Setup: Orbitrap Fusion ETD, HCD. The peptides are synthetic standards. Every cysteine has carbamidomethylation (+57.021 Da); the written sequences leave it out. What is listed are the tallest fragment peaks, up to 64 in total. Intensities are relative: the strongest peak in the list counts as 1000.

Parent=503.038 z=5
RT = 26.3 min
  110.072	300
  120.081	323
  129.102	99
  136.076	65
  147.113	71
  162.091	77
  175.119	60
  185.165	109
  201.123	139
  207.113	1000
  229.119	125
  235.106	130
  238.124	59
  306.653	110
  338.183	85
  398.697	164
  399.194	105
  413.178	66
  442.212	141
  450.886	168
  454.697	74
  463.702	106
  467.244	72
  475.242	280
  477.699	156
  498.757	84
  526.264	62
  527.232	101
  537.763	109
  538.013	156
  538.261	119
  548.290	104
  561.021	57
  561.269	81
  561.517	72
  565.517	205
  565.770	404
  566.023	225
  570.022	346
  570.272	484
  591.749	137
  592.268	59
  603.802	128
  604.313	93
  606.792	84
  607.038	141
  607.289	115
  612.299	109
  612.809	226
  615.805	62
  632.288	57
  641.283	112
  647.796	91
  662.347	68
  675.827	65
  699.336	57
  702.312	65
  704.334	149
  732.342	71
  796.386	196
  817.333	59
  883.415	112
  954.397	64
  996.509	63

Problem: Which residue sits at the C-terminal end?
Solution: R, that is, arginine.

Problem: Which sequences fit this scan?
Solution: SFESVDRDDHVEVLSPSHHYR
Certainty: 0.99
Alternative assignments: n/a

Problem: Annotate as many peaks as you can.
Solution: 110.072 [imm(H)] | 120.081 [imm(F)] | 136.076 [imm(Y)] | 175.119 [y1] | 201.123 [int LS] | 207.113 [a2] | 229.119 [int VE] | 235.106 [b2] | 238.124 [y3^2] | 306.653 [y4^2] | 338.183 [y2] | 398.697 [y6^2] | 399.194 [y6^2 13C] | 442.212 [y7^2] | 475.242 [y3] | 498.757 [y8^2] | 548.290 [y9^2] | 603.802 [y10-18^2] | 604.313 [y10-18^2 13C] | 612.299 [y4] | 612.809 [y10^2] | 662.347 [y11^2] | 699.336 [y5] | 796.386 [y6] | 883.415 [y7] | 996.509 [y8]

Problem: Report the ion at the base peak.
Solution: m/z 207.113 represents a2, namely the first 2 residues (SF), charge 1+, minus CO.

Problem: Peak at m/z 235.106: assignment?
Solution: Assignment for m/z 235.106: b2, i.e. the first 2 residues (SF), charge 1+.